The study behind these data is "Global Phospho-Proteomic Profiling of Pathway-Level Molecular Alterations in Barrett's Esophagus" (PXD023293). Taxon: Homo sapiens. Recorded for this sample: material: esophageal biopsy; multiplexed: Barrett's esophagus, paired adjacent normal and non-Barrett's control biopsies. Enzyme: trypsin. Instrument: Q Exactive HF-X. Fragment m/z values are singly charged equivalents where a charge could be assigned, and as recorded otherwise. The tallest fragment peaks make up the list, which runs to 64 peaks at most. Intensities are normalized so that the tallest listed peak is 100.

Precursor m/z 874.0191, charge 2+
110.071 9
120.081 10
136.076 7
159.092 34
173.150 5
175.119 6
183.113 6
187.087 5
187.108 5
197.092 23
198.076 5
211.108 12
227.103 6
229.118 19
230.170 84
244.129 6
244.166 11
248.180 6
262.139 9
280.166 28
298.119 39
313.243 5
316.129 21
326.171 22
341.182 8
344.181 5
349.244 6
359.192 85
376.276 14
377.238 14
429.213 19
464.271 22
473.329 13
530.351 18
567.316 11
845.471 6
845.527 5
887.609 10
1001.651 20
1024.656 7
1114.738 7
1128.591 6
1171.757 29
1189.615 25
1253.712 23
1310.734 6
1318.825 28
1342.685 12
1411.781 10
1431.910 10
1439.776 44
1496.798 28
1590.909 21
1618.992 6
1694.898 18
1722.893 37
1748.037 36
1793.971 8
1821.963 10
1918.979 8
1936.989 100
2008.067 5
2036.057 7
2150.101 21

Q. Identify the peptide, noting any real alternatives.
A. [Acetyl]-SWLFGINK[TMT6plex]GPK[TMT6plex] (very high, 99%)

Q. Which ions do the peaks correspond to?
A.
120.08 → Imm-F
159.09 → Imm-W
230.17 → intact tag
298.12 → b2-H2O
316.13 → b2
376.28 → y1
429.21 → b3
473.33 → y2
530.35 → y3
887.61 → y4
1001.65 → y5
1114.74 → y6
1171.76 → y7
1318.83 → y8
1431.91 → y9

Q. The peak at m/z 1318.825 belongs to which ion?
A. m/z 1318.825 is labelled y8, which refers to the last 8 residues (FGINKGPK), charge 1+.

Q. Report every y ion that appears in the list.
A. y1, y2, y3, y4, y5, y6, y7, y8 and y9.

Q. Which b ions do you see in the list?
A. b2 and b3.